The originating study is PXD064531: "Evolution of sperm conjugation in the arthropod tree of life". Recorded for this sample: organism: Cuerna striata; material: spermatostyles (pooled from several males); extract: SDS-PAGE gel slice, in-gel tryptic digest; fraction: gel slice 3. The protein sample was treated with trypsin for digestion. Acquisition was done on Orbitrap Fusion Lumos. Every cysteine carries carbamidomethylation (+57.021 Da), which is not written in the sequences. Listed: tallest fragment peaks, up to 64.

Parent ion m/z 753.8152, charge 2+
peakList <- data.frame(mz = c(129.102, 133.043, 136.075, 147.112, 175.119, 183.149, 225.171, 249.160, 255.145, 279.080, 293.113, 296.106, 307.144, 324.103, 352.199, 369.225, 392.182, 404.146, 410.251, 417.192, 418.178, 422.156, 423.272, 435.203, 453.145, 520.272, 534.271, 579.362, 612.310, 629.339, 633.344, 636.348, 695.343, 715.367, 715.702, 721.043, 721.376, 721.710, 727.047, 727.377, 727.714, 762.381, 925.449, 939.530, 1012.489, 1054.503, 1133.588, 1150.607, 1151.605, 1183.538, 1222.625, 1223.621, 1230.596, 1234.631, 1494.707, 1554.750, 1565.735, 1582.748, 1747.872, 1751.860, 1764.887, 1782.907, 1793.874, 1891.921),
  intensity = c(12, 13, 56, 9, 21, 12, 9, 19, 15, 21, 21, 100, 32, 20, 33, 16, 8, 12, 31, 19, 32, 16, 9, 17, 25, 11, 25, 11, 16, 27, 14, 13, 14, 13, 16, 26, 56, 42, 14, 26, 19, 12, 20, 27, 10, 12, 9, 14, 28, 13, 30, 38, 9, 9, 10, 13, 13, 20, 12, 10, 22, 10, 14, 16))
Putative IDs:
1. CYEEYEVVQCK	confident, 99%
Modified residues: only the fixed ones; Formula: C64H95N15O23S2; Calculated monoisotopic mass: 1505.6167 Da; Cleavages seen: 9 of 10; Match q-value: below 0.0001; Source protein: Peptidase S1 domain-containing protein (g.9884, A0A1B6F1D9); Residues: 181-191; Observed mass: 1505.616 Da; Residues whose order the peaks leave open: C1-Y2
What each peak is:
147.112  y1+
307.144  y2+
435.203  y3+
534.271  y4+
633.344  y5+
762.381  y6+
925.449  y7+
1054.503  y8+
1183.538  y9+
324.103  b2+
453.145  b3+
129.102  y1-H2O+
417.192  y3-H2O+
418.178  y3-NH3+
133.043  a1+
296.106  a2+
392.182  internal-YEV
404.146  internal-YEE-H2O
422.156  internal-YEE
136.075  immonium Y